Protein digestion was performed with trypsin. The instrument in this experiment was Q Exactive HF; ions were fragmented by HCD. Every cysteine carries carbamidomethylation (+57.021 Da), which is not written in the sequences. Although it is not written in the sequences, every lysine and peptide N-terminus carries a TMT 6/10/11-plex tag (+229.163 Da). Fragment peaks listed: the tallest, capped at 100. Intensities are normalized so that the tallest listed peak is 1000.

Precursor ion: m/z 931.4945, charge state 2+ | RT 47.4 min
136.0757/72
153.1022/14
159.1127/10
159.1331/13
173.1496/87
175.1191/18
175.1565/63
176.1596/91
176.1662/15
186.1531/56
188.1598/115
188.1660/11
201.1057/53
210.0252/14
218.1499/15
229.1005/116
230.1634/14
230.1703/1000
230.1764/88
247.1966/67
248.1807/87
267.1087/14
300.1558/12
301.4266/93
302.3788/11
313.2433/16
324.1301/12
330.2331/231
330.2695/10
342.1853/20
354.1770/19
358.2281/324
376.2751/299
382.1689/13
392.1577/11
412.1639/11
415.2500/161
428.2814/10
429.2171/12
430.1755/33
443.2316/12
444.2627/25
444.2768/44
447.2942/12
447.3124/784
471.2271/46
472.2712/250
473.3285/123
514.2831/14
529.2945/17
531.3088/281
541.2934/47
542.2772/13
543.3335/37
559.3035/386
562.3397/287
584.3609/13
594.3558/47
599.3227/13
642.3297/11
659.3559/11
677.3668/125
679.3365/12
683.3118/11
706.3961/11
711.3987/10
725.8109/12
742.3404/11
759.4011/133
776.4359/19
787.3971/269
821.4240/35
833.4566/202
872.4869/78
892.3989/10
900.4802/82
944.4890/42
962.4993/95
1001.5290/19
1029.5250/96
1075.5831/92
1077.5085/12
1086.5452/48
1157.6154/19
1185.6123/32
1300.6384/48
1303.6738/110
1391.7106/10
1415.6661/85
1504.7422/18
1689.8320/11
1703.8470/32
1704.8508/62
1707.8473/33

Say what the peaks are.
376.2751 (y1 +K), 447.3124 (y2 +A), 562.3397 (y3 +D), 677.3668 (y4 +D), 776.4359 (y5 +V), 833.4566 (y6 +G), 962.4993 (y7 +E), 1075.5831 (y8 +I), 1303.6738 (y10 +PM), 1504.7422 (y13 +GGS), 358.2281 (b1 +Q), 415.2500 (b2 +G), 472.2712 (b3 +G), 559.3035 (b4 +S), 787.3971 (b6 +PM), 900.4802 (b7 +I), 1029.5250 (b8 +E), 1086.5452 (b9 +G), 1185.6123 (b10 +V), 1300.6384 (b11 +D), 1415.6661 (b12 +D), 659.3559 (y4-H2O), 759.4011 (y5-NH3), 944.4890 (y7-H2O), 529.2945 (y8-H2O 2+), 541.2934 (b4-H2O), 542.2772 (b4-NH3), 330.2331 (a1), 444.2768 (a3), 531.3088 (a4), 872.4869 (a7), 1001.5290 (a8), 1157.6154 (a10), 201.1057 (int. PM-CO), 229.1005 (int. PM), 300.1558 (int. IEG), 342.1853 (int. PMI), 429.2171 (int. SPMI), 471.2271 (int. PMIE), 230.1703 (intact tag)

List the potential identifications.
QGGSPMIEGVDDAK
Match confidence: 99%

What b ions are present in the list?
b1, b2, b3, b4, b6, b7, b8, b9, b10, b11 and b12.

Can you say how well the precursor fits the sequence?
We calculate m/z 931.4901, so the error is +4.7 ppm.

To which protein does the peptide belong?
Unconventional myosin-Va (Myo5a, Q99104), residues 290 to 303.

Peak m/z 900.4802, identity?
For m/z 900.4802, the assignment is b7: the first 7 residues (QGGSPMI), charge 1+.